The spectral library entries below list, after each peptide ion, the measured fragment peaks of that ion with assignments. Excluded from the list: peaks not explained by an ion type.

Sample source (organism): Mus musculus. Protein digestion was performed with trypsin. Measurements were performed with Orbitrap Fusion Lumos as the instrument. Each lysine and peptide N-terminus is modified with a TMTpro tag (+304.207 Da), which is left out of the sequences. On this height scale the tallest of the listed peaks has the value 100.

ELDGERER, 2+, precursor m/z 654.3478
175.118 64 y1
286.149 10 y2-H2O
304.161 17 y2
305.213 23 intact tag
434.256 29 b1
460.261 19 y3
502.768 16 b6++
547.339 10 b2
629.299 29 y5-NH3
662.366 100 b3
848.428 24 b5
856.423 8 y7-H2O
874.433 8 y7
1105.576 13 a7
1133.572 36 b7
How sure: 99%

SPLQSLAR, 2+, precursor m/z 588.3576
158.092 17 y1-NH3
175.119 100 y1
229.129 25 y2-NH3
305.214 18 intact tag
339.203 30 int PLQ
364.252 15 a1
392.246 79 b1
426.235 12 int PLQS
446.272 17 y4
574.330 13 y5
602.383 58 b3
730.441 46 b4
767.439 21 y7-NH3
784.467 91 y7
799.462 48 b5-H2O
817.472 41 b5
930.556 19 b6
How sure: 99%

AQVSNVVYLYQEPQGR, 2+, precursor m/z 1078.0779
175.119 22 y1
226.119 16 int PQ
301.151 11 int VSN
305.214 31 intact tag
348.256 31 a1
376.252 84 b1
440.226 30 y4-NH3
457.252 100 y4
476.315 10 a2
504.310 72 b2
575.383 12 a3
586.294 12 y5
603.379 30 b3
690.410 24 b4
714.356 12 y6
804.454 33 b5
875.527 10 a6
877.415 28 y7
903.522 38 b6
990.502 26 y8
1002.591 43 b7
1153.564 46 y9
1165.652 18 b8
1252.631 43 y10
1278.731 12 b9
1351.702 20 y11
1465.741 15 y12
1552.776 59 y13
1651.847 23 y14
1779.906 27 y15
How sure: 99%